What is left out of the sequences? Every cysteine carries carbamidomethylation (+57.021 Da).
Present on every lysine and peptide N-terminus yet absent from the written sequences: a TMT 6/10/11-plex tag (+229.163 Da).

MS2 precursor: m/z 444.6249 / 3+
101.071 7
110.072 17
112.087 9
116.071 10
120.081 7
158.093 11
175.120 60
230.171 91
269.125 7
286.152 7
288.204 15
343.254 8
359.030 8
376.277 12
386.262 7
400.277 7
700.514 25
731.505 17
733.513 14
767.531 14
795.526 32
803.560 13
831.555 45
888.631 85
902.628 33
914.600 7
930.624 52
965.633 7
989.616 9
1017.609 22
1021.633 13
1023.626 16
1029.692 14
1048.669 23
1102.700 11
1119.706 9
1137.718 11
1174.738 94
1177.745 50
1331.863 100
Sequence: LKMVVQR
Chance of being right: 0.99
Calculated mass: 1330.8525 Da; Mass error: +0.3 ppm; Bond coverage: 6 of 6; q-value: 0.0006
Annotated peaks: 175.120 y1 +R; 989.616 y6; 343.254 b1 +L; 700.514 b2 +K; 831.555 b3 +M; 930.624 b4 +V; 1029.692 b5 +V; 158.093 y1-NH3; 286.152 y2-NH3; 803.560 a3; 902.628 a4; 1331.863 prec; 101.071 Imm-Q; 112.087 Imm-R-NH3; 230.171 intact tag

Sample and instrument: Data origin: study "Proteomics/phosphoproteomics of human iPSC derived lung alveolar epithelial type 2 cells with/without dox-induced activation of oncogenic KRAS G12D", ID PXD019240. The sample derives from Homo sapiens. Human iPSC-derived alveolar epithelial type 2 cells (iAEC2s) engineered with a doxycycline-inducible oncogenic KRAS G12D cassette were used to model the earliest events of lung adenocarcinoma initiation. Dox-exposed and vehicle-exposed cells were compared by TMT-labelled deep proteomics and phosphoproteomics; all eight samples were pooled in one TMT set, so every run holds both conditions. Sample conditions: strain: iPSC line with NKX2-1 GFP and SFTPC tdTomato reporters; material: iPSC-derived alveolar epithelial type 2 cells; genotype: doxycycline-inducible KRAS G12D in AAVS1; extract: whole proteome; tmt mix: doxycycline vs vehicle. Enzyme used for proteolysis: trypsin. Note that the instrument was Q Exactive HF-X. These are deconvoluted peaks, so an ion of higher charge, the precursor included, can appear at its 1+ m/z.